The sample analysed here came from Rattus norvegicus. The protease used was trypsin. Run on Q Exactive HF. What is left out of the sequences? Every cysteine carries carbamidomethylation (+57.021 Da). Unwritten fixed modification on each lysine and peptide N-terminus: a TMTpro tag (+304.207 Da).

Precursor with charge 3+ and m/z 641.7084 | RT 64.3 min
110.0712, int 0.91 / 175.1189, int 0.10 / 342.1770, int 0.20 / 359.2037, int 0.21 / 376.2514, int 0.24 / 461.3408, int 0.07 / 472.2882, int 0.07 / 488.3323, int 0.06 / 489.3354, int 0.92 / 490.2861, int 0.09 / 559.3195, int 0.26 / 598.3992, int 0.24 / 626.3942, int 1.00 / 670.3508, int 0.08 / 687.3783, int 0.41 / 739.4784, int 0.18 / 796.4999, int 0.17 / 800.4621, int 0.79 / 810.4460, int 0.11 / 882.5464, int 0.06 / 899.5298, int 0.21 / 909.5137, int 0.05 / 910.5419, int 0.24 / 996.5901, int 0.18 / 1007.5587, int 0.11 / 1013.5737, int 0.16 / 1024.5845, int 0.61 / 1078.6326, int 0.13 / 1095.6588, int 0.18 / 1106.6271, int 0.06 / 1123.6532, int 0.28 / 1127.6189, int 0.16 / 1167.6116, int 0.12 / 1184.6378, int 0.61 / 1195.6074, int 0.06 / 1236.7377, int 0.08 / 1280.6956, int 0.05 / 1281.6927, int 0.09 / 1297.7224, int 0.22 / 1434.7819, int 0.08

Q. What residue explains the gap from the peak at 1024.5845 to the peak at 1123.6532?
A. The difference is 99.0687, which corresponds to valine (V), residue mass 99.0684.

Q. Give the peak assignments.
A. 175.1189 [y1 +R] | 359.2037 [y3 +PS] | 472.2882 [y4 +L] | 559.3195 [y5 +S] | 687.3783 [y6 +Q] | 800.4621 [y7 +L] | 899.5298 [y8 +V] | 1013.5737 [y9 +N] | 1127.6189 [y10 +N] | 1184.6378 [y11 +G] | 1297.7224 [y12 +L] | 1434.7819 [y13 +H] | 376.2514 [b1 +A] | 489.3354 [b2 +L] | 626.3942 [b3 +H] | 739.4784 [b4 +L] | 796.4999 [b5 +G] | 910.5419 [b6 +N] | 1024.5845 [b7 +N] | 1123.6532 [b8 +V] | 1236.7377 [b9 +L] | 342.1770 [y3-NH3] | 670.3508 [y6-NH3] | 1167.6116 [y11-NH3] | 1280.6956 [y12-NH3] | 1007.5587 [b7-NH3] | 1106.6271 [b8-NH3] | 461.3408 [a2] | 598.3992 [a3] | 882.5464 [a6] | 996.5901 [a7] | 1095.6588 [a8] | 110.0712 [Imm-H]

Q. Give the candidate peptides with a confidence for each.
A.
1) ALHLGNNVLQSLPSR: secure, 99%

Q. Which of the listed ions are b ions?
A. b1, b2, b3, b4, b5, b6, b7, b8 and b9.

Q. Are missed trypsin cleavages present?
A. None present.

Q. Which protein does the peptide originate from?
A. Volume-regulated anion channel subunit LRRC8A (Lrrc8a, Q4V8I7), residues 735 to 749.